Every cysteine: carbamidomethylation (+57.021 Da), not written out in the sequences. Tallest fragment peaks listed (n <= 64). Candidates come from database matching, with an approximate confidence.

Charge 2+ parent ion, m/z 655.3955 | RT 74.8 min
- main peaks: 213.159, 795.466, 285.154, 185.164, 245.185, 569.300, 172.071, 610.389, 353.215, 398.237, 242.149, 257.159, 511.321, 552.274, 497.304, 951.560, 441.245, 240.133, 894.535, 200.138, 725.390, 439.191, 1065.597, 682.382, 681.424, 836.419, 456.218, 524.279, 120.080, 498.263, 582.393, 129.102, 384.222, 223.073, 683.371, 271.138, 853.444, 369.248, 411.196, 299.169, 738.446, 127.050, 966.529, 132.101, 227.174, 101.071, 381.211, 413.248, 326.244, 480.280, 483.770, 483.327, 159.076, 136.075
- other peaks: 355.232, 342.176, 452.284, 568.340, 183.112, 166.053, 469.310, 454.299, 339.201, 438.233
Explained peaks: {"y1": 132.10, "y2": 245.19, "b2": 213.16, "b3": 326.24, "b4": 454.30, "b5": 511.32, "b6": 610.39, "b7": 681.42, "b8": 738.45, "b9": 795.47, "b10": 894.54, "b11": 951.56, "b12": 1065.60, "y2-H2O": 227.17, "y4-H2O": 398.24, "y8-NH3": 683.37, "a2": 185.16, "a5": 483.33, "a6": 582.39, "int VGN": 271.14, "int QGV": 285.15, "int IQG": 299.17, "int LIQ": 355.23, "int VGNL": 384.22, "immonium Q": 101.07}
Interpretation: VLIQGVAGGVGNLL
Conf.: confident, 99%
Other contenders: n/a
Theoretical neutral mass: 1308.7765 Da
Mass error: -0.1 ppm
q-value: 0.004
Protein: Uncharacterized protein LOC116307088 (LOC116307088, A0A6P8J0U0)
Protein positions: 174-187
Order not fixed by the main ion series: V1-L2

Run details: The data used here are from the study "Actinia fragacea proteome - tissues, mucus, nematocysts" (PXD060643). The specimen is from Actinia fragacea. Recorded for this sample: extract: SDT buffer protein extract, trypsin digest. Protein cleavage by trypsin. MS/MS acquired on Q Exactive HF.